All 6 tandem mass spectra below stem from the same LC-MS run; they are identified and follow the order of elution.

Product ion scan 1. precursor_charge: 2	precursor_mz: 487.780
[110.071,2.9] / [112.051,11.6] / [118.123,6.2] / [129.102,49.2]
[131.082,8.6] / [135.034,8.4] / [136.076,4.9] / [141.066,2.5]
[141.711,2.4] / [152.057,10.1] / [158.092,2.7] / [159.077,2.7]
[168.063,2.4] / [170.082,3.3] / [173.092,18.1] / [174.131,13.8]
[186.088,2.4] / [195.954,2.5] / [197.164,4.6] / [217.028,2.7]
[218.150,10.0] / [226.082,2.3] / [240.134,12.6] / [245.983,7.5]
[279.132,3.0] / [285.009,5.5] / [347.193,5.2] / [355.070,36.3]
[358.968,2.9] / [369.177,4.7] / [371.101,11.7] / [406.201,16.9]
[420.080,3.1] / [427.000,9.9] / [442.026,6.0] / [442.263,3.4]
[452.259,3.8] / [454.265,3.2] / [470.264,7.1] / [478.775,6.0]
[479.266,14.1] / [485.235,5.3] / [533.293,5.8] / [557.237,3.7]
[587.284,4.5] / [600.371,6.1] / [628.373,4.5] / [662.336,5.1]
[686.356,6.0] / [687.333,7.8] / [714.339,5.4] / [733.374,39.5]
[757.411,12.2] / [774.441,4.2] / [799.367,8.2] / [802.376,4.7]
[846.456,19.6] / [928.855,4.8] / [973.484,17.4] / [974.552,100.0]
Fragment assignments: y2 = 218.150 | y3 = 347.193 | y5 = 533.293 | y6 = 662.336 | y7 = 733.374 | y8 = 846.456 | b4 = 442.263 | b6 = 628.373 | b7 = 757.411 | a6 = 600.371 | precursor-H2O^2 = 478.775 | precursor-NH3^2 = 479.266 | precursor = 974.552
Peptide call: KLAESVEKA, probability 99%
Modified residues: none
Cleavages seen: 6 of 8
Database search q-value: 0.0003
Measured neutral mass: 973.545 Da
Stretches of unproven order: S5-V6, K8-A9

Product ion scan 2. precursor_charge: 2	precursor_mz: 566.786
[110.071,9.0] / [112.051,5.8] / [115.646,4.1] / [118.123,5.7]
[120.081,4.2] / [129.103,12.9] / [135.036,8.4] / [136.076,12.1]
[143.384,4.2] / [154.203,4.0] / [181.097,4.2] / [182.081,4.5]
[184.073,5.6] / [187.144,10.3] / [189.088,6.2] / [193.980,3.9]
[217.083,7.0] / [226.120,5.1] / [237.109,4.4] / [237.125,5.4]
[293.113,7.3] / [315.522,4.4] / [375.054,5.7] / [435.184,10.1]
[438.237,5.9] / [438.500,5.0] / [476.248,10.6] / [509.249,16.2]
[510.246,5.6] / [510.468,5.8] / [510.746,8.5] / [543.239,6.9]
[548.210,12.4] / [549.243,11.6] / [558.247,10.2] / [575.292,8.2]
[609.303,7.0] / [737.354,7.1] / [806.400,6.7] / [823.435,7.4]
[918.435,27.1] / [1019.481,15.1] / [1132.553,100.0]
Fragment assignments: y1 = 182.081 | y3 = 438.237 | y4 = 575.292 | y7 = 918.435 | y8 = 1019.481 | y8^2 = 510.246 | b7 = 823.435 | b8^2 = 476.248 | y2-NH3 = 293.113 | b7-NH3 = 806.400 | a2 = 187.144 | immonium H = 110.071 | immonium Y = 136.076
Peptide call: LTDDLHKQY, probability 99%
Modified residues: none
Cleavages seen: 6 of 8
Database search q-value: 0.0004
Measured neutral mass: 1131.557 Da
Stretches of unproven order: D3-L5

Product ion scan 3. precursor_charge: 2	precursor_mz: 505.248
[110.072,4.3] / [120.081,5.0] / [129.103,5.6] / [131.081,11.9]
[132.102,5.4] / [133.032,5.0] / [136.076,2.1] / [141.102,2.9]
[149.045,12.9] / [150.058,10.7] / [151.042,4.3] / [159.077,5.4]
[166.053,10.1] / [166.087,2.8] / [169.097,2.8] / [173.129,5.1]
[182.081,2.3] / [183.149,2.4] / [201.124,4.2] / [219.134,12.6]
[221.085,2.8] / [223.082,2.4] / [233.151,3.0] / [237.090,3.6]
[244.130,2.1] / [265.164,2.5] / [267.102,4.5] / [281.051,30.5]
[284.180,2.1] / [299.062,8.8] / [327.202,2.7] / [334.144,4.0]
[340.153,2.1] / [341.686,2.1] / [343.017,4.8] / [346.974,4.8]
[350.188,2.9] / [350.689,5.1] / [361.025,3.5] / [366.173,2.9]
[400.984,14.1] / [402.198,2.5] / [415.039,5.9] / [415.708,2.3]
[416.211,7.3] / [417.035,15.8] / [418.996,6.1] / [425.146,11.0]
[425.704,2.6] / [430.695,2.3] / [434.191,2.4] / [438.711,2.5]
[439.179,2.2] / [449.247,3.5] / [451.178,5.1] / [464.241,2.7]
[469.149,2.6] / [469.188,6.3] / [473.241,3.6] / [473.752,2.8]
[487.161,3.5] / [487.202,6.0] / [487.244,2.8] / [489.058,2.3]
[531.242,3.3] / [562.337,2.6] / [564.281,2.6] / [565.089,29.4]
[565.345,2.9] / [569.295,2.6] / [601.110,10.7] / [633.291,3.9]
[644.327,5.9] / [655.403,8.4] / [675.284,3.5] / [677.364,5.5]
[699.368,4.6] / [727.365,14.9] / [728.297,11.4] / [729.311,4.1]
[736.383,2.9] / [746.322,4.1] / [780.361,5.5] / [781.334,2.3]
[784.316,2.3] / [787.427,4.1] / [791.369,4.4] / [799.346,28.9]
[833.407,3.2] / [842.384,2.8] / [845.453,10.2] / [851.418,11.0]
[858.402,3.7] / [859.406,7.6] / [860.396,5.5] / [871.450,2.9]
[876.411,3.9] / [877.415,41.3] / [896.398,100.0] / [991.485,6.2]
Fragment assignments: y1 = 132.102 | y2 = 219.134 | y3 = 366.173 | y6 = 736.383 | y7 = 851.418 | b2 = 159.077 | b4 = 402.198 | b5 = 531.242 | b6 = 644.327 | b7 = 791.369 | y2-H2O = 201.124 | y7-H2O = 833.407 | b7-CH4SO = 727.365 | b8-H2O^2 = 430.695 | a2 = 131.081
Peptide call: SADKEIM[Oxidation]SL, probability 90%
Modified residues: oxidation on M7
Cleavages seen: 7 of 8
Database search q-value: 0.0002
Measured neutral mass: 1008.481 Da
Stretches of unproven order: S1-A2

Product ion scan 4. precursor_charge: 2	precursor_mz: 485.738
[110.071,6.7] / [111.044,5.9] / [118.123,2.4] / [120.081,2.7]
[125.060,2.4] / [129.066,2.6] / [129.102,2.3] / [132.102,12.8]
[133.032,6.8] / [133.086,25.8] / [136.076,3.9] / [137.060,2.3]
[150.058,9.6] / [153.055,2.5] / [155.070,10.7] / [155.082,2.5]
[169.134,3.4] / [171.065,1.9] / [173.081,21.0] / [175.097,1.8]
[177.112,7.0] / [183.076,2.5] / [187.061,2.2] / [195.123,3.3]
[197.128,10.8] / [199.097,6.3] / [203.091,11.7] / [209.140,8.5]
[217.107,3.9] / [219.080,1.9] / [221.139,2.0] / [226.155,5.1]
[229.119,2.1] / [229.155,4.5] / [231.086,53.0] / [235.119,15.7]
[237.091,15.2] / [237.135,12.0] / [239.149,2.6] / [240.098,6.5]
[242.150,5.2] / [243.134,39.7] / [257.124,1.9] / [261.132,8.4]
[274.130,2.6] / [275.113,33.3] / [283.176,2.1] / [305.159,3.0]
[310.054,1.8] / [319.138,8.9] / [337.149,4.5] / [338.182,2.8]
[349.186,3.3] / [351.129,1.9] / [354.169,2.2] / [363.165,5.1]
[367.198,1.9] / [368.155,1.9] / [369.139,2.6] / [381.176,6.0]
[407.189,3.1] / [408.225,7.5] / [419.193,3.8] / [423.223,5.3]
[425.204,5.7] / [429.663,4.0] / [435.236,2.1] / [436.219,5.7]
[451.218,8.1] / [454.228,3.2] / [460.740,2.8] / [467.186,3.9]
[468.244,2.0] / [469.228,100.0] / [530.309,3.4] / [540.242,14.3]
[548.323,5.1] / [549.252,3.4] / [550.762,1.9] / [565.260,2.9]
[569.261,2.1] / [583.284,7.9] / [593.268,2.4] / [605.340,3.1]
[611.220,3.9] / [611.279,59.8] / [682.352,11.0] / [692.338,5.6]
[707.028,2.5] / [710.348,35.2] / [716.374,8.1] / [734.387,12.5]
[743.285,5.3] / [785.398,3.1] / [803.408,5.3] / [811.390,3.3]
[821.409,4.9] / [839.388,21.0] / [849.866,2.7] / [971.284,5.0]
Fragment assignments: y1 = 150.058 | y2 = 237.091 | b2 = 235.119 | b4 = 435.236 | b5 = 548.323 | b6 = 605.340 | b7 = 734.387 | b8 = 821.409 | y2-H2O = 219.080 | b2-H2O = 217.107 | b5-H2O = 530.309 | b7-H2O = 716.374 | b8-H2O = 803.408 | immonium H = 110.071
Peptide call: HPTVIGESM, probability 90%
Modified residues: none
Cleavages seen: 6 of 8
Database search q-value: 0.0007
Measured neutral mass: 969.461 Da
Stretches of unproven order: H1-P2, T3-V4

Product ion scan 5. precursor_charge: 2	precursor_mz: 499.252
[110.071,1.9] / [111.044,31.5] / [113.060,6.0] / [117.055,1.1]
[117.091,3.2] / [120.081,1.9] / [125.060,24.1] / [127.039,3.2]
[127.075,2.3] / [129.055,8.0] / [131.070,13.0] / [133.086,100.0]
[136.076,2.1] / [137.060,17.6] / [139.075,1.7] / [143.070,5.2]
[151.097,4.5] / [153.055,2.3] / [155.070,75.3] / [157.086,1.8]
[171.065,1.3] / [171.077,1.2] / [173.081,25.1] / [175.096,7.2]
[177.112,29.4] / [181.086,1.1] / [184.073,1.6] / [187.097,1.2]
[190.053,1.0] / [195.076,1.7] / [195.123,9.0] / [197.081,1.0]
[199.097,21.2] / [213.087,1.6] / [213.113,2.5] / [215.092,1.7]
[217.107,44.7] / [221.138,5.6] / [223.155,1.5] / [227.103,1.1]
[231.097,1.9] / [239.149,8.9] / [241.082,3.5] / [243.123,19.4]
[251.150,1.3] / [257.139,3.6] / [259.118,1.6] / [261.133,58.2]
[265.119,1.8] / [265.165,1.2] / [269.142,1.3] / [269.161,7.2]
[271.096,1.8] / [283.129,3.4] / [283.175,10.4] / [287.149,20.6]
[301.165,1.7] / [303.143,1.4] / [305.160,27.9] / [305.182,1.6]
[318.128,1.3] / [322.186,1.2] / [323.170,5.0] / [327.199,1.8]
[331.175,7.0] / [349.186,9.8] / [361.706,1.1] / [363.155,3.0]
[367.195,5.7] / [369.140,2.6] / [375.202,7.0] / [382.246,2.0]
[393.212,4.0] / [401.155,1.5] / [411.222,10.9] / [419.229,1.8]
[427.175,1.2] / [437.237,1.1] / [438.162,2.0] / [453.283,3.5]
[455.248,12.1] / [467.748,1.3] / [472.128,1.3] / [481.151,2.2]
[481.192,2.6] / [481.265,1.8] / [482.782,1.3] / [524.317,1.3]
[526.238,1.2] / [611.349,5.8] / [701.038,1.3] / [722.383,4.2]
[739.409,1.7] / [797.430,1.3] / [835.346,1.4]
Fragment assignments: y2 = 269.161 | y3 = 382.246 | y4 = 453.283 | y5 = 524.317 | y6 = 611.349 | y7 = 739.409 | y2-H2O = 251.150 | y7-NH3 = 722.383 | b2-H2O = 241.082 | b3-H2O = 369.140 | a2 = 231.097 | immonium H = 110.071
Peptide call: EEQSAAIHI, probability 90%
Modified residues: none
Cleavages seen: 6 of 8
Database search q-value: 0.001
Measured neutral mass: 996.489 Da
Stretches of unproven order: H8-I9

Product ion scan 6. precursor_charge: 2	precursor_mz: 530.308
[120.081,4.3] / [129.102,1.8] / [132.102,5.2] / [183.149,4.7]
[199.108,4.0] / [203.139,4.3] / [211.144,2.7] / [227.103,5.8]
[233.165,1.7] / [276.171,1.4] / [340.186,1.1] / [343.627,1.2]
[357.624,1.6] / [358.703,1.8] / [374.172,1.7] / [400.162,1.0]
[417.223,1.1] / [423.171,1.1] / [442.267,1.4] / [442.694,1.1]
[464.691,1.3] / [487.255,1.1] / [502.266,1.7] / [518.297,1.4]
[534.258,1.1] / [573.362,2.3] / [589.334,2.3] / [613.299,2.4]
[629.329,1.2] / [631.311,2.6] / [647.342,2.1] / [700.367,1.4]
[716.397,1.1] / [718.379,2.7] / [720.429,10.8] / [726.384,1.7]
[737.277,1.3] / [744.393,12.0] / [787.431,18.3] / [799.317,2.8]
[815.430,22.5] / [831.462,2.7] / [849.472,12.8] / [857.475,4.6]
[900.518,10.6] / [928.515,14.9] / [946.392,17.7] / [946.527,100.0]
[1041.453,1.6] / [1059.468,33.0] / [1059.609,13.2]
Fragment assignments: y1 = 132.102 | y2 = 203.139 | y5 = 573.362 | y6 = 720.429 | y7 = 849.472 | y8 = 946.527 | b2 = 211.144 | b3 = 340.186 | b4 = 487.255 | b6 = 744.393 | b7 = 857.475 | b8 = 928.515 | y7-H2O = 831.462 | b6-H2O = 726.384 | a2 = 183.149 | a6 = 716.397 | a8 = 900.518 | precursor = 1059.609 | int PE-CO = 199.108 | int PE = 227.103 | int FK = 276.171 | int PEF = 374.172 | int KELA = 442.267 | int PEFK = 502.266 | int FKEL = 518.297 | int EFKE = 534.258 | int PEFKE = 631.311 | immonium F = 120.081
Peptide call: LPEFKELAL, probability 99%
Modified residues: none
Cleavages seen: 7 of 8
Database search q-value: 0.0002
Measured neutral mass: 1058.601 Da
Stretches of unproven order: K5-E6

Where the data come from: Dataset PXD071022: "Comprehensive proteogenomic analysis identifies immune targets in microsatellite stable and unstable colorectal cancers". Organism: Homo sapiens. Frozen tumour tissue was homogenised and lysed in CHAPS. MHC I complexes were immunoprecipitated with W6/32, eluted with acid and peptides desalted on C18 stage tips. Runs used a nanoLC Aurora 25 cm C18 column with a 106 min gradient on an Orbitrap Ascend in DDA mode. Sample details: material: primary tumor tissue (rectum); clinical group: rectum adenocarcinoma; extract: HLA class I peptides (W6/32 immunoprecipitation). The peptides under study were measured in the absence of a protease digestion step. Acquired on Orbitrap Ascend.